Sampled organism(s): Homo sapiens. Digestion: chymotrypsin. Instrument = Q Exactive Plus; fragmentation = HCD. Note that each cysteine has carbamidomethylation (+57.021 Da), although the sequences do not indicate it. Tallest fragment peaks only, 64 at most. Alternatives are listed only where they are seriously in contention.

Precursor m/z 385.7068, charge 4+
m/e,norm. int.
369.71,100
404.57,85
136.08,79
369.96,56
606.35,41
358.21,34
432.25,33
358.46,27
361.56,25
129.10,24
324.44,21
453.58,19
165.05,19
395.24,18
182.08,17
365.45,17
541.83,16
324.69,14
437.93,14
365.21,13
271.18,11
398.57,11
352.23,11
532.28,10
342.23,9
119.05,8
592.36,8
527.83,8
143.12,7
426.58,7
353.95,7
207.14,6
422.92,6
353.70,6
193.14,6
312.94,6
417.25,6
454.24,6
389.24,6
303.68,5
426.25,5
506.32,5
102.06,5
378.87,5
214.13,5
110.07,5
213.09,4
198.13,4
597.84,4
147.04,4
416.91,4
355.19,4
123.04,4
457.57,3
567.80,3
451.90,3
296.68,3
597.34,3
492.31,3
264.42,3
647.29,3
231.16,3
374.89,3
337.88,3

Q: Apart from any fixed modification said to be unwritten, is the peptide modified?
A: Yes. On the peptide: oxidation on M13.

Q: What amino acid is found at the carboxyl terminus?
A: Residue: tyrosine (Y).

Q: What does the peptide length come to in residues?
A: It has 14 residues.

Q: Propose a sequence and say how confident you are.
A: RGKAGVKRSAAEM(ox)Y
Probability: 0.99
Next best: none

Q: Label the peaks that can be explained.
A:
  102.06 immonium E
  136.08 immonium Y
  182.08 y1
  198.13 b4-H2O 2+
  207.14 b4 2+
  214.13 b2
  337.88 b10 3+
  342.23 b3
  361.56 b11 3+
  369.71 precursor-CH4SO 4+
  369.96 precursor-CH4SO 4+ iso1
  404.57 b12 3+
  453.58 b13 3+
  506.32 b10 2+
  541.83 b11 2+
  597.34 b12-H2O 2+
  597.84 b12-NH3 2+
  606.35 b12 2+

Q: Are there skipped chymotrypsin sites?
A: No missed sites.

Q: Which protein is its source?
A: Heterogeneous nuclear ribonucleoproteins C1/C2 (HNRNPC, P07910), residues 92 to 105.

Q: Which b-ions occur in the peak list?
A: b2, b3, b4, b10, b11, b12 and b13.

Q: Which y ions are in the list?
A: y1.